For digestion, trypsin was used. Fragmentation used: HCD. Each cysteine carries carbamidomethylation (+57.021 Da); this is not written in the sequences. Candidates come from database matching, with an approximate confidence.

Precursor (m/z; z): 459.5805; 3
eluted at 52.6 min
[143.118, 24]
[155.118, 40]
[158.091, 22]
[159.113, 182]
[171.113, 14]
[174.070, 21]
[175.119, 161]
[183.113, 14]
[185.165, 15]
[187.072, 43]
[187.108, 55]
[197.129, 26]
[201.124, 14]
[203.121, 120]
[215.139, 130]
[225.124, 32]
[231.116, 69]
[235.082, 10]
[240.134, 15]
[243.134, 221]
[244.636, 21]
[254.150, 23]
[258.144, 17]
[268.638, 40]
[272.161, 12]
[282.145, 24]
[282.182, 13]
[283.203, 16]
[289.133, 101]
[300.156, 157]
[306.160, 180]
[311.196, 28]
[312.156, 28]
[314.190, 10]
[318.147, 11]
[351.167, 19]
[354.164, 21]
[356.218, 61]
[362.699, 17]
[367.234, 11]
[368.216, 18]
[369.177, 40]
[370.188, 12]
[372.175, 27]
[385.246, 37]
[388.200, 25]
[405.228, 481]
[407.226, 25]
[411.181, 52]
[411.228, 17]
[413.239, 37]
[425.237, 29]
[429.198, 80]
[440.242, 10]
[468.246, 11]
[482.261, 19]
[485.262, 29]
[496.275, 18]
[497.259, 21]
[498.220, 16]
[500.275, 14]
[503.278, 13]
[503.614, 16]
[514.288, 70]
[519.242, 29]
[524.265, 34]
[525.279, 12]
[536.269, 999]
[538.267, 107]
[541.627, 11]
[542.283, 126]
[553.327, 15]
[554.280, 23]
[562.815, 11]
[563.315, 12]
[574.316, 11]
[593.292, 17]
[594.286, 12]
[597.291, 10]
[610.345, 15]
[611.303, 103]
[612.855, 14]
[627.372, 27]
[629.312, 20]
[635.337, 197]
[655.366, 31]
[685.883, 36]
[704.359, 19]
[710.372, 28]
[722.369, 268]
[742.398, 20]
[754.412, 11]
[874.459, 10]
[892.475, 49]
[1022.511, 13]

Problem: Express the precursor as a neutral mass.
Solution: 1375.720 Da, calculated as (m/z − 1.00728) × 3.

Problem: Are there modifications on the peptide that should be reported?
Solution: Modifications to report: none.

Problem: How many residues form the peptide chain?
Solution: The peptide has 12 residues.

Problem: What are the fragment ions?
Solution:
y1: 175.12
y2: 306.16
y3: 405.23
y4: 536.27
y4^2+: 268.64
y5: 635.34
y6: 722.37
y8: 892.48
b2: 243.13
b3: 356.22
b4: 485.26
b5: 542.28
b6: 655.37
b7: 742.40
y1-NH3: 158.09
y2-NH3: 289.13
y3-NH3: 388.20
y4-NH3: 519.24
y6-H2O: 704.36
y8-H2O: 874.46
b2-H2O: 225.12
a2: 215.14
a5: 514.29
a6: 627.37
internal-GI-CO: 143.12
internal-SV-CO: 159.11
internal-GI: 171.11
internal-IS-H2O: 183.11
internal-EG: 187.07
internal-SV: 187.11
internal-IS: 201.12
internal-VM-CO: 203.12
internal-VM: 231.12
internal-GIS-H2O: 240.13
internal-GIS: 258.14
internal-LEG-H2O: 282.15
internal-LEG: 300.16
internal-SVM: 318.15
internal-ELE-H2O: 354.16
internal-ELE: 372.18
internal-LEGI: 413.24
internal-ELEG: 429.20

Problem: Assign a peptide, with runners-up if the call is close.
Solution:
1) IELEGISVMVMR (very strong)

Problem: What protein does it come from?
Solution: Gigaxonin (GAN, Q9H2C0), residues 73 to 84.

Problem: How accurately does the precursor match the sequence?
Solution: With a calculated m/z of 459.5807, the error comes to -0.5 ppm.

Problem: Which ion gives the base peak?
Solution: The m/z 536.269 peak is y4, meaning the last 4 residues (MVMR), charge 1+.